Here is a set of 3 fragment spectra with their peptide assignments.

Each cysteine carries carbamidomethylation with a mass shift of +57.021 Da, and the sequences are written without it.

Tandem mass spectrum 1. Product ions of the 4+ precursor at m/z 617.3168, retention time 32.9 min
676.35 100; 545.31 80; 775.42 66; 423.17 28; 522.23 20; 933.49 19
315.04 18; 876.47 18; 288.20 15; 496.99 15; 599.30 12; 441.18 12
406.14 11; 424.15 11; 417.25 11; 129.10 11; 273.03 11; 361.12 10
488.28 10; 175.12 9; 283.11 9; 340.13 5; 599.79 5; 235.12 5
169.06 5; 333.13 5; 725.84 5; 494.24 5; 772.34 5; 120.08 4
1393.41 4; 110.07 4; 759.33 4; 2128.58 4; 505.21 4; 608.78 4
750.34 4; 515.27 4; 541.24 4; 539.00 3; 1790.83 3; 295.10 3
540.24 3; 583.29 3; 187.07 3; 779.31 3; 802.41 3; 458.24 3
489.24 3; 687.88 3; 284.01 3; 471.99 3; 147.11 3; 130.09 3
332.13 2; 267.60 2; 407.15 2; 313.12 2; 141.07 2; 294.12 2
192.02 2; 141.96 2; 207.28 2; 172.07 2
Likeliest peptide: [Acetyl]-FVEGLRVFDKEGNGTVMGAELR
ID confidence: 0.90
Ion assignments: F immonium = 120.08 | int. EG-H2O = 169.06 | int. GN = 172.07 | y1+ = 175.12 | int. EG = 187.07 | y2+ = 288.20 | y3+ = 417.25 | y9-H2O++ = 458.24 | y4+ = 488.28 | y10-H2O++ = 515.27 | y5+ = 545.31 | y12-NH3++ = 608.78 | y6+ = 676.35 | y7+ = 775.42 | y8+ = 876.47 | y9+ = 933.49

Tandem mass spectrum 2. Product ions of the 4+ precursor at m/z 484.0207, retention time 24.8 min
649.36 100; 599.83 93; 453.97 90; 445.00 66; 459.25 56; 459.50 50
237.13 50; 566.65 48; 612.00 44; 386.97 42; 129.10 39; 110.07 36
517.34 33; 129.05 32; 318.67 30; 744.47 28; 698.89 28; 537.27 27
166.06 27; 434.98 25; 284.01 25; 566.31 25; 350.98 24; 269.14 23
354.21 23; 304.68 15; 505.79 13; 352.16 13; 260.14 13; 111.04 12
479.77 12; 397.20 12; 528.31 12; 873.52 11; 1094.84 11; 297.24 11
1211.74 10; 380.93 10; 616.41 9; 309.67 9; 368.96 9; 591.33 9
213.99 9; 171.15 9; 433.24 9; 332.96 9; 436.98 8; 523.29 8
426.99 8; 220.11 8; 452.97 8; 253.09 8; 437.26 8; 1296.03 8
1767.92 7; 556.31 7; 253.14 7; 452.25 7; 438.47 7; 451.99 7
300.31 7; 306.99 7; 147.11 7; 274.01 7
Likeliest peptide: VHDGKVVSTHEQVLRTK
ID confidence: 0.99
Ion assignments: H immonium = 110.07 | y1-H2O+ = 129.10 | y1+ = 147.11 | b2+ = 237.13 | int. HD = 253.09 | b5-H2O++ = 260.14 | b5++ = 269.14 | b6-H2O++ = 309.67 | b6++ = 318.67 | b3+ = 352.16 | b11+++ = 397.20 | y11+++ = 433.24 | y7++ = 437.26 | y16++++ = 459.25 | y16++++ isotope = 459.50 | precursor-NH3++++ = 479.77 | y8++ = 505.79 | y4+ = 517.34 | b5+ = 537.27 | y9++ = 556.31 | y15+++ = 566.31 | y15+++ isotope = 566.65 | y10-NH3++ = 591.33 | y10++ = 599.83 | y16+++ = 612.00 | y5+ = 616.41 | y11++ = 649.36 | y12++ = 698.89 | y6+ = 744.47 | y7+ = 873.52

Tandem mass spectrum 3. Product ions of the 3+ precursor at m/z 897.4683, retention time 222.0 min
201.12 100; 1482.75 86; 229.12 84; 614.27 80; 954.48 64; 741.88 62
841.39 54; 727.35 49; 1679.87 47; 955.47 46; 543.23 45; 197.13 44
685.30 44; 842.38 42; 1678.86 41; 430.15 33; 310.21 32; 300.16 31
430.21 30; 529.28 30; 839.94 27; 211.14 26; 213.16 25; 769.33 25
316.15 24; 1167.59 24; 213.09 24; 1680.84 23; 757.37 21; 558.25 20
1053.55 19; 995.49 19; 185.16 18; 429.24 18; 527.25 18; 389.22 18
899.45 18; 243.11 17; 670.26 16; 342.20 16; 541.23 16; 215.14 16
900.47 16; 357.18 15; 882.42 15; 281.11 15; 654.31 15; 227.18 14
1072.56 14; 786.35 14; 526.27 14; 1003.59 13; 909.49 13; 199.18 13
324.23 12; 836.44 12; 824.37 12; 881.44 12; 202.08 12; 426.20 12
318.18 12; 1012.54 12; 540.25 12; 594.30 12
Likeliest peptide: DLAGNSEVILPVPAFNVINGGSHAGNK
ID confidence: 0.99
Ion assignments: int. VI-CO = 185.16 | int. PV = 197.13 | int. IL-CO = 199.18 | a2+ = 201.12 | int. NS = 202.08 | int. LP = 211.14 | int. VI = 213.16 | int. IL = 227.18 | b2+ = 229.12 | int. AGN = 243.11 | b3+ = 300.16 | int. LPV = 310.21 | y3+ = 318.18 | int. ILP = 324.23 | int. EVI = 342.20 | b4+ = 357.18 | y4+ = 389.22 | int. PAFN = 430.21 | y5+ = 526.27 | int. PAFNV = 529.28 | b6-H2O+ = 540.25 | b6-NH3+ = 541.23 | b6+ = 558.25 | b7-NH3+ = 670.26 | y8+ = 727.35 | y15++ = 741.88 | b8-NH3+ = 769.33 | y9-NH3+ = 824.37 | y17++ = 839.94 | y9+ = 841.39 | b9-H2O+ = 881.44 | b9-NH3+ = 882.42 | b9+ = 899.45 | y10+ = 954.48 | b10+ = 1012.54 | y11+ = 1053.55 | y12+ = 1167.59 | y15+ = 1482.75 | y17+ = 1678.86 | y17+ isotope = 1679.87

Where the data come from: The sample derives from Homo sapiens. Fragmented by HCD.